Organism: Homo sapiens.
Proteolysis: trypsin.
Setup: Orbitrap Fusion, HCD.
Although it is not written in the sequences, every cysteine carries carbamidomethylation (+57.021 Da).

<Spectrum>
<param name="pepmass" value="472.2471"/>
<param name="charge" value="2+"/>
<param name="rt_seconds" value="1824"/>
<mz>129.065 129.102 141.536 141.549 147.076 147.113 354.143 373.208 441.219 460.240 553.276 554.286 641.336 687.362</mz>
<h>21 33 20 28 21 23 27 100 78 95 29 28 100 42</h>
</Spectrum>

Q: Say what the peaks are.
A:
mz,ion
147.113,y1
373.208,y3
460.240,y4
687.362,y6
129.102,y1-H2O
354.143,b3-NH3
553.276,b5-H2O

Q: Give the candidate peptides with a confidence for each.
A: QQNLSPEK 99%

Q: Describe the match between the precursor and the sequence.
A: The deviation from the calculated m/z of 472.2458 is +2.7 ppm.

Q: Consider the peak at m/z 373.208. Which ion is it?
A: m/z 373.208 corresponds to y3, i.e. the last 3 residues (PEK), charge 1+.

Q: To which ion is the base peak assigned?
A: The peak at m/z 373.208 is the ion y3, which here means the last 3 residues (PEK), charge 1+.

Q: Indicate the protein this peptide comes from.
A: Nuclear prelamin A recognition factor (NARF, Q9UHQ1), residues 212 to 219.